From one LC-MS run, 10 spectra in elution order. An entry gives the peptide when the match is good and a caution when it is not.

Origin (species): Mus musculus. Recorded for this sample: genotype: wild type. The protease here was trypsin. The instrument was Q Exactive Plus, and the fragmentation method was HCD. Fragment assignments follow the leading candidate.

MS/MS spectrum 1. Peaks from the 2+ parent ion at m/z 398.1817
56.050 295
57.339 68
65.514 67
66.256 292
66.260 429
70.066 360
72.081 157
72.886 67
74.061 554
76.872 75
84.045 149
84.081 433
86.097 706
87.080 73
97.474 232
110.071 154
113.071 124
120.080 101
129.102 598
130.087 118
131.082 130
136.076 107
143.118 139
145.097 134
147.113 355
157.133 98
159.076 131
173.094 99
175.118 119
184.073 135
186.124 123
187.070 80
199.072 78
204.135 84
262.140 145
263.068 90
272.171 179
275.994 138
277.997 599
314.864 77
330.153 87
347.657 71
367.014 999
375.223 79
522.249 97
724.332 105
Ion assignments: 147.113 y1, 262.140 y2, 375.223 y3, 159.076 b2, 129.102 y1-H2O, 130.087 y1-NH3, 131.082 a2, 84.081 immonium K-NH3, 86.097 immonium L/I
Leading candidate: ASDM(ox)IDK, probability 90%
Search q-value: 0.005
From protein: ATP synthase F(1) complex subunit gamma, mitochondrial (Atp5f1c, Q91VR2)
Protein positions: 264-270
Species: Mus musculus
Order not shown by the fragments: A1-S2, D3-M4

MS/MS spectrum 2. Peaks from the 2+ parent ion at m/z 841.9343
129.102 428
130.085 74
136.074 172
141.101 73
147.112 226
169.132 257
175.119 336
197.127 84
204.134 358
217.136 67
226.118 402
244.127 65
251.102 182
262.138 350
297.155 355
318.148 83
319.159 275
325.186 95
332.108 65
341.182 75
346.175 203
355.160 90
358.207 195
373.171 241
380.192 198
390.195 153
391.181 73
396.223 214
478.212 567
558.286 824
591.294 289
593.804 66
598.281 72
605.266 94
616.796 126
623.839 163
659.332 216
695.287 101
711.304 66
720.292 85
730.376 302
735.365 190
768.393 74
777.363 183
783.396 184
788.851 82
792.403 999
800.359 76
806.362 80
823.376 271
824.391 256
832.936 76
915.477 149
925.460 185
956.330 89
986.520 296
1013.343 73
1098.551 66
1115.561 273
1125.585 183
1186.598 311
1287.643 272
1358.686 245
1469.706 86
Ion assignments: 147.112 y1, 204.134 y2, 319.159 y3, 390.195 y4, 558.286 y6, 659.332 y7, 730.376 y8, 915.477 y9, 986.520 y10, 1115.561 y11, 1186.598 y12, 593.804 y12++, 1287.643 y13, 1358.686 y14, 792.403 y16++, 197.127 b2, 325.186 b3, 396.223 b4, 768.393 b8, 1125.585 b11, 129.102 y1-H2O, 130.085 y1-NH3, 373.171 y4-NH3, 1098.551 y11-NH3, 1469.706 y15-NH3, 735.365 y15-NH3++, 783.396 y16-H2O++, 169.132 a2, 832.936 precursor-H2O++, 226.118 internal-PQ, 244.127 internal-ATA, 297.155 internal-PQA, 341.182 internal-ATPA, 355.160 internal-PAAD, 358.207 internal-K(cam)AT, 598.281 internal-PQATAE
Leading candidate: VPQATAEAK(cam)ATPAADGK, probability 90%
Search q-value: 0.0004
From protein: Cell cycle exit and neuronal differentiation protein 1 (Cend1, Q9JKC6)
Protein positions: 17-33
Species: Mus musculus
Order not shown by the fragments: P12-A13

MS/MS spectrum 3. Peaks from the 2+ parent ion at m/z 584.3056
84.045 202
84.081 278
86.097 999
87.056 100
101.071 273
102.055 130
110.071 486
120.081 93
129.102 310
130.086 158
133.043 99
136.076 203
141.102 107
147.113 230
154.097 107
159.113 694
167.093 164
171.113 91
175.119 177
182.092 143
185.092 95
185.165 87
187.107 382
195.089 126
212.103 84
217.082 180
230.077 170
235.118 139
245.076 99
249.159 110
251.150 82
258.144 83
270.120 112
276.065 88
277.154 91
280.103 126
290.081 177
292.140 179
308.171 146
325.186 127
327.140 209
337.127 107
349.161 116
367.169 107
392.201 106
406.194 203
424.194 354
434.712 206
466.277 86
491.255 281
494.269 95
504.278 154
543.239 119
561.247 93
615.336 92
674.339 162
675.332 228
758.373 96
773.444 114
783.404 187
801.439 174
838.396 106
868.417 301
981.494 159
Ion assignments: 270.120 y3, 367.169 y4, 561.247 y5, 674.339 y6, 406.194 y7++, 868.417 y8, 434.712 y8++, 981.494 y9, 491.255 y9++, 187.107 b2, 494.269 b5, 801.439 b7, 349.161 y4-H2O, 159.113 a2, 466.277 a5, 773.444 a7, 292.140 internal-PHG, 308.171 internal-IGH, 86.097 immonium L/I, 110.071 immonium H
Leading candidate: SVIGHLH(cam)PHGG, probability 70%; else anything else, probability 30%

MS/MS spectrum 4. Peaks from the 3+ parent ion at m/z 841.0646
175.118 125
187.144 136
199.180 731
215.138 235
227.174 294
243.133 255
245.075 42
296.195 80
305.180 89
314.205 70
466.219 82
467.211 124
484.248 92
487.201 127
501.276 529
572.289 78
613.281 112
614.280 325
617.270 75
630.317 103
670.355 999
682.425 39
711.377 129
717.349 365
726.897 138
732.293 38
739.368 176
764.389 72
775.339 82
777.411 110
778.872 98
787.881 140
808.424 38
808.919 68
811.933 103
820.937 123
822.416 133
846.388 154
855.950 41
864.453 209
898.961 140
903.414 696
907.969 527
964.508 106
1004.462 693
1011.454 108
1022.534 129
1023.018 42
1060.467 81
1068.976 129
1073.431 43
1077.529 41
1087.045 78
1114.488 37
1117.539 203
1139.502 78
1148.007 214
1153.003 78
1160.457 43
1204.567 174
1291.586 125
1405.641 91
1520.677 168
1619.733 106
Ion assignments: 175.118 y1, 501.276 y4, 630.317 y5, 717.349 y6, 846.388 y7, 903.414 y8, 1004.462 y9, 1117.539 y10, 1204.567 y11, 1405.641 y13, 1520.677 y14, 1619.733 y15, 1068.976 y19++, 1148.007 y21++, 227.174 b2, 314.205 b3, 484.248 y4-NH3, 1060.467 y19-NH3++, 1139.502 y21-NH3++, 296.195 b3-H2O, 199.180 a2, 187.144 internal-LT-CO, 215.138 internal-LT
Leading candidate: IISANGC(cam)K(cm)VDNSSLTGESEPQTR, probability 70%; else anything else, probability 30%

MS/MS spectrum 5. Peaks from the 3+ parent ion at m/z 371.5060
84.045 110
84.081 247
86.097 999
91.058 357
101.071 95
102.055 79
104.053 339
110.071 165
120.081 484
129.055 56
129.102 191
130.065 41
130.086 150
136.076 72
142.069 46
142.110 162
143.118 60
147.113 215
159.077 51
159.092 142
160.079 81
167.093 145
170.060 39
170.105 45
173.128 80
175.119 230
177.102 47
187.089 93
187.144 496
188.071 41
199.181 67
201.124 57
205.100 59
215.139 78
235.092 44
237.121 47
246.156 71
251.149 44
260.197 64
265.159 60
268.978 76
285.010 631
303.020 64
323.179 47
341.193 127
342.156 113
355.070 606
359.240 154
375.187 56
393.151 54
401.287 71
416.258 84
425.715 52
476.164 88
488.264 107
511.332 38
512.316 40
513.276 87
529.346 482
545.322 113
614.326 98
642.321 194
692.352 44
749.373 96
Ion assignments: 147.113 y1, 341.193 y2, 488.264 y3, 692.352 y5, 749.373 y6, 375.187 y6++, 425.715 y7++, 129.102 y1-H2O, 130.086 y1-NH3, 235.092 a2, 84.081 immonium K-NH3, 104.053 immonium M, 110.071 immonium H, 120.081 immonium F
Leading candidate: MMTGGFFH(cam)K, probability 75%; else anything else, probability 25%

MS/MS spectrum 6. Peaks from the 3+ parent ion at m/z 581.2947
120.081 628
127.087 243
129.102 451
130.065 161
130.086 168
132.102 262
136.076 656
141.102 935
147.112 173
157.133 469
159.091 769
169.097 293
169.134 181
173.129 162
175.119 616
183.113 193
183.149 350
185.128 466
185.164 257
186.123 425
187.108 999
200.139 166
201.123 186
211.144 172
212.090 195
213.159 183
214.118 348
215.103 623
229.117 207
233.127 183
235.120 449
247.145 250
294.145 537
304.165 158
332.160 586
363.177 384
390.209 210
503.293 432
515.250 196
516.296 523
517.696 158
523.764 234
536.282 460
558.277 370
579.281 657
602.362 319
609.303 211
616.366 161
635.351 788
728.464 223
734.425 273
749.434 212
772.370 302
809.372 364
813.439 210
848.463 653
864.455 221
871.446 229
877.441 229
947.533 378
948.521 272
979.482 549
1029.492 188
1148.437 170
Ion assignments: 132.102 y1, 186.123 b1, 609.303 b4, 1029.492 b7, 515.250 b7++, 579.281 b8++, 229.117 y2-NH3, 332.160 b2-NH3, 136.076 immonium Y, 159.091 immonium W
Leading candidate: (cam)-KYPYWPHQPIENL, probability 20%; else K(cam)YPYWPHQPIENL, probability 15%; else anything else, probability 65%

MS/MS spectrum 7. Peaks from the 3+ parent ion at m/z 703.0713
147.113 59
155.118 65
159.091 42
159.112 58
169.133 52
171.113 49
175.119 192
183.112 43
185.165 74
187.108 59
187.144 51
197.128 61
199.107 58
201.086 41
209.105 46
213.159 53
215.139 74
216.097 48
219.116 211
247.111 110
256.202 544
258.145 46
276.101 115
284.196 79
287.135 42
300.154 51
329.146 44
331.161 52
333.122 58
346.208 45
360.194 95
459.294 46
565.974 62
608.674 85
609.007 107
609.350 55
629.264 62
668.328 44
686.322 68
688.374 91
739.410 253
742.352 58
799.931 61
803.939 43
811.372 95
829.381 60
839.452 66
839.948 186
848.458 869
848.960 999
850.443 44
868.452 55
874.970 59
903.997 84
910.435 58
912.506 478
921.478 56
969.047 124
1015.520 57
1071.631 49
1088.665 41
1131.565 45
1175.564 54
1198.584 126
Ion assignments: 175.119 y1, 1088.665 y9, 799.931 y13++, 848.458 y14++, 565.974 y14+++, 912.506 y15++, 608.674 y15+++, 969.047 y16++, 171.113 b1, 284.196 b2, 1071.631 y9-NH3, 839.452 y14-H2O++, 839.948 y14-NH3++, 903.997 y15-NH3++, 256.202 a2, 609.007 y15+++ 13C, 848.960 y14++ 13C
Leading candidate: (cam)-IIKPC(cam)NHVLSLSFPIRR, probability 35%; else anything else, probability 65%

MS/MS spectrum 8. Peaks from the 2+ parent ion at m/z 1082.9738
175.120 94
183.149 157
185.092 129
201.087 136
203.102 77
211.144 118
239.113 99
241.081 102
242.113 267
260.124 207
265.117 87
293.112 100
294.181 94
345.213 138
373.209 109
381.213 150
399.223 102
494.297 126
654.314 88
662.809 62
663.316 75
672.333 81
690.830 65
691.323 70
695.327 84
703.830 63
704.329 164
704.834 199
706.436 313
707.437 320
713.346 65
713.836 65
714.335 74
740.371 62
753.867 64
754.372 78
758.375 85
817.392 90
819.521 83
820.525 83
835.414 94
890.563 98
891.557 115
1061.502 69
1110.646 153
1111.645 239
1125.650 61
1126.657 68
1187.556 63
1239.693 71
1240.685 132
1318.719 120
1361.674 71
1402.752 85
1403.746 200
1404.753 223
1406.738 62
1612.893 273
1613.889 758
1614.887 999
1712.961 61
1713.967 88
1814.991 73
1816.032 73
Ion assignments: 185.092 b2, 399.223 b4, 672.333 b6, 835.414 b7, 1061.502 b9, 201.087 y2-H2O, 381.213 b4-H2O, 494.297 b5-H2O, 817.392 b7-H2O
Leading candidate: SPLTIC(cam)YPEYAGSNTYEEA, probability 90%
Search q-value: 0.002
From protein: Guanine nucleotide-binding protein G(i) subunit alpha-1 (Gnai1, B2RSH2)
Protein positions: 281-299
Species: Mus musculus
Order not shown by the fragments: S1-P2, L3-T4, I5-C6, P8-E9, Y10-A19

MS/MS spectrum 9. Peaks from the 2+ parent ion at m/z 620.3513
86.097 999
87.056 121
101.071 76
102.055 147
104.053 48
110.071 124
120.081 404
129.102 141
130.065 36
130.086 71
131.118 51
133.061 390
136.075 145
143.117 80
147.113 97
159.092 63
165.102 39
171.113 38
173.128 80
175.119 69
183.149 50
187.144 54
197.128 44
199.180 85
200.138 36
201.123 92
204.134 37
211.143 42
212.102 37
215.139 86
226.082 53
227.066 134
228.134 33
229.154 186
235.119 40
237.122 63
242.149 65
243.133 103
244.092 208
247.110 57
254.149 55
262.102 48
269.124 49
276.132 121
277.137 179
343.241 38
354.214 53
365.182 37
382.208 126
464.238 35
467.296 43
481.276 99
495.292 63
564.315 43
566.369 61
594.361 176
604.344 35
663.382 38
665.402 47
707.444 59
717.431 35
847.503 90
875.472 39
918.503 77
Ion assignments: 133.061 y1, 262.102 y2, 211.143 b2, 382.208 b4, 495.292 b5, 594.361 b6, 707.444 b7, 244.092 y2-H2O, 365.182 b4-NH3, 847.503 b9-H2O, 183.149 a2, 354.214 a4, 467.296 a5, 566.369 a6, 269.124 internal-PNG, 481.276 internal-PNGLV, 86.097 immonium L/I, 87.056 immonium N, 102.055 immonium E
Leading candidate: LPNGLVIASLEN, probability 99%
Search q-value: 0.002
From protein: Cytochrome b-c1 complex subunit 2, mitochondrial (Uqcrc2, Q9DB77)
Protein positions: 43-54
Species: Mus musculus
Order not shown by the fragments: L1-P2, N3-G4, A8-L10

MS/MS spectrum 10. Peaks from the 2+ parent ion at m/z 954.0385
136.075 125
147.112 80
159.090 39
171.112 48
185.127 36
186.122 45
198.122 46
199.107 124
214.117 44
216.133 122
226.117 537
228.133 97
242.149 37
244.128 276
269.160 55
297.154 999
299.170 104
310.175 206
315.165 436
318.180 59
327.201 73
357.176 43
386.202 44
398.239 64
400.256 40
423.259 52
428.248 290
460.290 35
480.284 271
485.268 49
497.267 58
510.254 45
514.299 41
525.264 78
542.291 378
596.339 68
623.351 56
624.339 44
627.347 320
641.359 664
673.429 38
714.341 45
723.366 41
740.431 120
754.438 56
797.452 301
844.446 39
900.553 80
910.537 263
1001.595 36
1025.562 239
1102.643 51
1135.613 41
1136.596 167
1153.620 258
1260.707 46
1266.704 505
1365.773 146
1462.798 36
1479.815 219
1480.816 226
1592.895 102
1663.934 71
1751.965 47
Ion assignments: 147.112 y1, 310.175 y2, 423.259 y3, 480.284 y4, 627.347 y5, 740.431 y6, 797.452 y7, 910.537 y8, 1025.562 y9, 1153.620 y10, 1266.704 y11, 1365.773 y12, 1479.815 y13, 1592.895 y14, 1663.934 y15, 244.128 b2, 315.165 b3, 428.248 b4, 542.291 b5, 641.359 b6, 754.438 b7, 1135.613 y10-H2O, 1136.596 y10-NH3, 1462.798 y13-NH3, 226.117 b2-H2O, 297.154 b3-H2O, 525.264 b5-NH3, 623.351 b6-H2O, 216.133 a2, 400.256 a4, 514.299 a5, 171.112 internal-LG, 185.127 internal-AL, 186.122 internal-NV-CO, 214.117 internal-NV, 228.133 internal-LN, 242.149 internal-LQ, 299.170 internal-ALN, 318.180 internal-GLF, 327.201 internal-LNV, 357.176 internal-LQD, 386.202 internal-SALN, 398.239 internal-ALNV, 136.075 immonium Y, 1480.816 y13 13C
Leading candidate: (cam)-VSALNVLQDLGLFGLYK, probability 70%; else anything else, probability 30%